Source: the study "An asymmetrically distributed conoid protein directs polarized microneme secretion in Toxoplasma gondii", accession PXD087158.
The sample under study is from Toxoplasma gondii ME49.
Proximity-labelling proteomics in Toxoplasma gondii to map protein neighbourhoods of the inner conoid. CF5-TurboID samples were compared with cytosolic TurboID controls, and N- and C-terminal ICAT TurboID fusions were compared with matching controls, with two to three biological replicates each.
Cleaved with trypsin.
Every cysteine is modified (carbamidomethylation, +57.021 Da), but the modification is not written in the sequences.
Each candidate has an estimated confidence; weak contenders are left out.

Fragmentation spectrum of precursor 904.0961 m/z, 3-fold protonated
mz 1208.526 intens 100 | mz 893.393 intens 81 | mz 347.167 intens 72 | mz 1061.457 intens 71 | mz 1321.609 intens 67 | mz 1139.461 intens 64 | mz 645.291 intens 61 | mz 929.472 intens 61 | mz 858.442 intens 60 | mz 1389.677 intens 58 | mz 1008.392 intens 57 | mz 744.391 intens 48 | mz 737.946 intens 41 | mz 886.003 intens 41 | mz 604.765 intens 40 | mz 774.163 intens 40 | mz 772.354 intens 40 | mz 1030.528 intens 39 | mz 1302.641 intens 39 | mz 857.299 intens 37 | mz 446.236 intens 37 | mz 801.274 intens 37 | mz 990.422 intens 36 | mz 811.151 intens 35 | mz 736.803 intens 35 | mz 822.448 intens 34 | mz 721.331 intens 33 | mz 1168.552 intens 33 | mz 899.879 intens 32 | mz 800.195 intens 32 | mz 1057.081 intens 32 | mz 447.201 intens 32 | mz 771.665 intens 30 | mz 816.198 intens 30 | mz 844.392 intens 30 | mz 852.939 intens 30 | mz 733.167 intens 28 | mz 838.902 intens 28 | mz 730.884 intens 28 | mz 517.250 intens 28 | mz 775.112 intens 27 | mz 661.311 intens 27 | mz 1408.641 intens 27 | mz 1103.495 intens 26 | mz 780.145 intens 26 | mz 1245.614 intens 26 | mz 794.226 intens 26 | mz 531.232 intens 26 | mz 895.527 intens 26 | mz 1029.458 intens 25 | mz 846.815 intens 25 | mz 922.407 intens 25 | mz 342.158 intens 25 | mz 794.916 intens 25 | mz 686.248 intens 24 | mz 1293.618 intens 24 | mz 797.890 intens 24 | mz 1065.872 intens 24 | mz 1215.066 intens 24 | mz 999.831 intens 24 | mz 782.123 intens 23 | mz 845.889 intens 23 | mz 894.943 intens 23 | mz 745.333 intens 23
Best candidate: TDRLEEMDAFLSGTNTANVQAVGDR 99%
Elemental formula: C111H180N34O43S
Taxon: Toxoplasma gondii
Marked peaks: 347.167 y(3), 446.236 y(4), 858.442 y(8), 929.472 y(9), 1030.528 y(10), 1245.614 y(12), 1302.641 y(13), 1389.677 y(14), 990.422 b(8), 1061.457 b(9), 531.232 b(9)++, 1208.526 b(10), 604.765 b(10)++, 1321.609 b(11), 661.311 b(11)++, 1408.641 b(12), 1293.618 a(11)